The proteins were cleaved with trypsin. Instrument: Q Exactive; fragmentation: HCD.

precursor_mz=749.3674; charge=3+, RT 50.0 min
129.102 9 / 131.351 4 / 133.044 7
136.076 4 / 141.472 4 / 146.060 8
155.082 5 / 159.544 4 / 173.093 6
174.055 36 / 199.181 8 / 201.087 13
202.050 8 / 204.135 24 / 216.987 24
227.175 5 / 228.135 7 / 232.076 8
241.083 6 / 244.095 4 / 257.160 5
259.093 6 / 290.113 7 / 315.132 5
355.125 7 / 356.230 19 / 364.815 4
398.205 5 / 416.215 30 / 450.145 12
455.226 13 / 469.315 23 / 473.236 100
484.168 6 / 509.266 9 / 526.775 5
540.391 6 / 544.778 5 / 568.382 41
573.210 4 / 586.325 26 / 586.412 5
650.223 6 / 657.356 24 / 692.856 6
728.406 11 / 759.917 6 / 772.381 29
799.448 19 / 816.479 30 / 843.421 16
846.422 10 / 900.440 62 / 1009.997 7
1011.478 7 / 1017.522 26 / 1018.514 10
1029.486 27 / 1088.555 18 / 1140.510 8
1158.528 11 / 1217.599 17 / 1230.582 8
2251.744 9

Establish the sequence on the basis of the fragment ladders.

The precursor, m/z 749.3674 with charge state 3+, has neutral mass 2245.080 Da.

Reading from the C-terminal end, the y series starts at water plus a proton (19.018):
y2 204.135: +185.117 = a gap, perhaps G + K
y4 416.215: +212.080 = a gap, perhaps D + P
y5 473.236: +57.021 = G
y6 586.325: +113.089 = L/I
y7 657.356: +71.031 = A
y8 772.381: +115.025 = D
y9 843.421: +71.040 = A
y10 900.440: +57.019 = G
y11 1029.486: +129.046 = E
y12 1158.528: +129.042 = E
From the last y ion up to MH+: 1087.56 = a stretch that the mass alone does not identify

b ladder from the N-terminus, baseline proton = 1.007:
b 257.160: +256.153 = a gap, perhaps K + Q
b 356.230: +99.070 = V
b 469.315: +113.085 = L/I
b 568.382: +99.067 = V
b 728.406: +160.024 = C(+57.02)
b 799.448: +71.042 = A
b 1017.522: +218.074 = a gap, perhaps A + M(+15.99), or M + S
b 1088.555: +71.033 = A
b 1217.599: +129.044 = E

Sequence with mass gaps: <256.153>VLVC[+57.0215]A<218.074>AEEGADALG<212.080><185.117>. Read L as L or I.

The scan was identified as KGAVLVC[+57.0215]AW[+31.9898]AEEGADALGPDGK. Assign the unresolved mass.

256.153: KGA, 256.154 by calculation
218.074: W[+31.9898], 218.069 by calculation
212.080: PD, 212.080 by calculation
185.117: GK, 185.116 by calculation
Calculated mass 2245.068 Da; observed 2245.080 Da.

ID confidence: 0.90
Annotation: 473.236: y5; 900.440: y10; 568.382: b6; 416.215: y4; 772.381: y8; 1029.486: y11; 586.325: y6; 1017.522: b9; 657.356: y7; 204.135: y2; 469.315: b5; 356.230: b4; 799.448: b8; 1088.555: b10; 1217.599: b11; 843.421: y9; 455.226: y5-H2O; 201.087: int. AE; 450.145: int. C[+57.0215]AW[+31.9898]; 1158.528: y12; 728.406: b7; 509.266: b9++; 129.102: y1-H2O; 232.076: int. C[+57.0215]A; 1140.510: y12-H2O; 133.044: imm. C(cam); 290.113: int. AW[+31.9898]; 228.135: int. GAV; 1011.478: y11-H2O; 259.093: int. EE; 173.093: int. AE-CO; 241.083: int. EE-H2O; 540.391: a6; 315.132: int. GADA; 155.082: int. GP; 544.778: b10++; 257.160: b3; 398.205: y4-H2O; 244.095: int. GAD